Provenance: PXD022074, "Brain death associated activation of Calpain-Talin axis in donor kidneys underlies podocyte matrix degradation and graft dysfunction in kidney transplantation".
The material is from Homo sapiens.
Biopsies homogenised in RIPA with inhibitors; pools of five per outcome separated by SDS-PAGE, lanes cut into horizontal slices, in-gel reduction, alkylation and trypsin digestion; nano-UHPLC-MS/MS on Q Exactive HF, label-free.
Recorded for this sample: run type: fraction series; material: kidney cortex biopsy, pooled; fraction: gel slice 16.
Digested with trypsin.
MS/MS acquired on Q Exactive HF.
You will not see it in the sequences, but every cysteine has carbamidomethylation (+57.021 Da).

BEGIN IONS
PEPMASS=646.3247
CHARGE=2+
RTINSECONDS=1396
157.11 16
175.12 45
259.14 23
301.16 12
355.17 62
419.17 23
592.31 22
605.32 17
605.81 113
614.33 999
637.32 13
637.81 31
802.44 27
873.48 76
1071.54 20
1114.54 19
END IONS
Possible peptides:
- RM[Oxidation]DAPTSAAVTR	good, 90%
Modifications: oxidation on M2
Formula: C51H90N18O19S
Theoretical neutral mass: 1290.6350 Da
Precursor mass error: -0.1 ppm
Explained intensity: 88%
Bonds covered: 3 of 11
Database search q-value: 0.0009
Order not shown by the fragments: R1-D3, P5-T11
Ion assignments:
y1	175.12
y8	802.44
y9	873.48
b3	419.17
y1-H2O	157.11
y2-NH3	259.14
y11-CH4SO	1071.54
b3-CH4SO	355.17
prec-CH4SO^2+	614.33
prec-H2O^2+	637.32
prec-NH3^2+	637.81